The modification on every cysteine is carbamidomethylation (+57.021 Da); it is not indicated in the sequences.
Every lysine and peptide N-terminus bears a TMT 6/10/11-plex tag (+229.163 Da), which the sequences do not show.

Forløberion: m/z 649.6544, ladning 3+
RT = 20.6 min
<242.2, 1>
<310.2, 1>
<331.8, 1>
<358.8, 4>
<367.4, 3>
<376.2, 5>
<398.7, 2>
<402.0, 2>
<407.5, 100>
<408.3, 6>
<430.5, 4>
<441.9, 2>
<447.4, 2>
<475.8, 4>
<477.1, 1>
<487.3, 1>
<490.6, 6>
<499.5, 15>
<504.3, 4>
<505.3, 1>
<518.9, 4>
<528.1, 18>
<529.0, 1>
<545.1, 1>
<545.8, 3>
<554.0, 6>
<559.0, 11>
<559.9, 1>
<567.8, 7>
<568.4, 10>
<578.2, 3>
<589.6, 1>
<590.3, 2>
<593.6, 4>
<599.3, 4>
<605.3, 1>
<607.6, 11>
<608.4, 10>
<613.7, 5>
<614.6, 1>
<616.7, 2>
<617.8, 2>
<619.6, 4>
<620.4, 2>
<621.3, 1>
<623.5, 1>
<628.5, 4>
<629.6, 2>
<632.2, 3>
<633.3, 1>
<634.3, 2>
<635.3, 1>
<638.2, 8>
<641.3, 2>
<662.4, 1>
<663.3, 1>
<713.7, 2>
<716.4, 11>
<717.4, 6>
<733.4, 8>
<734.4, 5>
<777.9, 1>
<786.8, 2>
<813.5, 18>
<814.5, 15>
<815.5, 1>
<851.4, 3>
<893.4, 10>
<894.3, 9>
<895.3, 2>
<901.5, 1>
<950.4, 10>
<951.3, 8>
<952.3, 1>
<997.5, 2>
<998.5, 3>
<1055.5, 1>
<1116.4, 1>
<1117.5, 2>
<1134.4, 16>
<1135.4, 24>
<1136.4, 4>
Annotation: 376.2 = y1, 504.3 = y2, 716.4 = y4, 358.8 = y4++, 813.5 = y5, 407.5 = y5++, 499.5 = y7++, 528.1 = y8++, 733.4 = b5, 893.4 = b6, 950.4 = b7, 475.8 = b7++, 1134.4 = b9, 567.8 = b9++, 559.0 = b9-H2O++, 607.6 = y9++ or b10-H2O++, 505.3 = y2 iso1, 717.4 = y4 iso1, 734.4 = b5 iso1
Putative peptide: SCQGACGPSPPDQK [0.99]
Elemental formula: C74[13C]8H133N21[15N]2O27S2
Calculated mass: 1945.9392 Da
Precursor error: +1.1 ppm
Matched intensity: 56%
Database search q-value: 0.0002
From protein: Isoform 2 of Regulator of chromosome condensation (RCC1, P18754-2)
Protein's organism: Homo sapiens
Observed mass: 1945.941 Da

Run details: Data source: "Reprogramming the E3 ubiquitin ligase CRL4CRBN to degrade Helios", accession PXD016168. The sample originates from Homo sapiens. Sample details: run type: fraction series; strain: Jurkat; material: cells; health: T-cell acute lymphoblastic leukemia cell line; time: 4 hours; tmt channels: vehicle (DMSO) x3, ALV1 1 µM, ALV2 1 µM; fraction: 5. Enzyme: trypsin. The peptide ions were fragmented by CID; the mass spectrometer was Orbitrap Fusion Lumos. The fragment scans are low resolution (about ±0.5 m/z).